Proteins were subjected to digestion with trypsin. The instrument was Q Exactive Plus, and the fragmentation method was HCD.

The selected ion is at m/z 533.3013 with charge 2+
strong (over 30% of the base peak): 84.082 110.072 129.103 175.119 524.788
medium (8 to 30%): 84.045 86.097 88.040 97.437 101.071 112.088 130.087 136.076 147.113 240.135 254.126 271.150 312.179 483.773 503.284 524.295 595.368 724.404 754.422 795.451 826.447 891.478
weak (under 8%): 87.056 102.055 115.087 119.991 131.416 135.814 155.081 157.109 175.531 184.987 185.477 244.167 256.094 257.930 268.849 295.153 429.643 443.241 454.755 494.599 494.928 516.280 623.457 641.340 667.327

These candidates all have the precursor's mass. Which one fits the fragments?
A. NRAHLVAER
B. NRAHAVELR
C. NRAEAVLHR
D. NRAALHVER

The answer is C. Tally of matched b and y ions: 5 for A, 5 for B, 9 for C and 5 for D.

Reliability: 99%
Peaks accounted for: 524.788 (p-NH3++), 175.119 (y1), 110.072 (H immonium), 891.478 (b8), 86.097 (L/I immonium), 754.422 (b7), 254.126 (b2-NH3), 795.451 (y7), 524.295 (p-H2O++), 312.179 (y2), 595.368 (y5), 84.045 (E-H2O immonium), 271.150 (b2), 724.404 (y6), 112.088 (R-NH3 immonium), 295.153 (y2-NH3), 102.055 (E immonium), 87.056 (a1), 641.340 (b6), 157.109 (y1-H2O)